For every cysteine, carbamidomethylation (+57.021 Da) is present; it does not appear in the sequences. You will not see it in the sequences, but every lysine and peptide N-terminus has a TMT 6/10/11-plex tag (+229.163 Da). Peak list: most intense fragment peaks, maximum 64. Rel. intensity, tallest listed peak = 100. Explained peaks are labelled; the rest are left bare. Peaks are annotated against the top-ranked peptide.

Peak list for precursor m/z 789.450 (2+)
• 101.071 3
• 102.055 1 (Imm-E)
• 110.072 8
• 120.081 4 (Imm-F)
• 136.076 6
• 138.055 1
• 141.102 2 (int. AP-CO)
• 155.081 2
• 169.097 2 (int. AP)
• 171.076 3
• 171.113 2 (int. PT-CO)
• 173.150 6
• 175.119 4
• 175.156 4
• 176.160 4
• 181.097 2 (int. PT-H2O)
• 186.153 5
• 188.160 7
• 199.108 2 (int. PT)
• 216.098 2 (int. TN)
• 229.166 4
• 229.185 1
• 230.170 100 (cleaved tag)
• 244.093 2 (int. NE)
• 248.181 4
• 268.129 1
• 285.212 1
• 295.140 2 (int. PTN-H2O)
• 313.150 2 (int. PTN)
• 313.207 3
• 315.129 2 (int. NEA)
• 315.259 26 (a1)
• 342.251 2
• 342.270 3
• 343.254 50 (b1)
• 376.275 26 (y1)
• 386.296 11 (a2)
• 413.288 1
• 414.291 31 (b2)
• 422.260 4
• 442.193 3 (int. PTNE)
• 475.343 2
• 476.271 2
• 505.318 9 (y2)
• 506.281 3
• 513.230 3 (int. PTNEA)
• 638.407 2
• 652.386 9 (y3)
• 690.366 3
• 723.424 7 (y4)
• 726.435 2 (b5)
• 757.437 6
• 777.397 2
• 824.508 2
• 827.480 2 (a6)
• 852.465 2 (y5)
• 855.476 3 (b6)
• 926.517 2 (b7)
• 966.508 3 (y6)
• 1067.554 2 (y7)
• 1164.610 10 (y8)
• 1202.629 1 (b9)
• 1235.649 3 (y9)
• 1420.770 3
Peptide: LAPTNEAFEK, high, 99%
Theoretical neutral mass: 1576.8867 Da | Explained intensity: 76% | Cleavages seen: 9 of 9 | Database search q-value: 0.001 | From protein: Transforming growth factor-beta-induced protein ig-h3 (TGFBI, Q15582) | Protein's organism: Homo sapiens | Residues whose order the peaks leave open: none

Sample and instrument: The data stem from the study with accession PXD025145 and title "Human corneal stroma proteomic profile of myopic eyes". Material from Homo sapiens was analysed. Cross-sectional case-control study comparing the corneal stroma proteome of eyes with low versus high myopia, using lenticules removed during small incision lenticule extraction surgery. Nine eyes per group were pooled into three mixtures per group, labelled with TMT and analysed together in one multiplex split into fractions; key proteins were validated by PRM. Enzyme used for proteolysis: trypsin. Spectra from Q Exactive, fragmentation method HCD.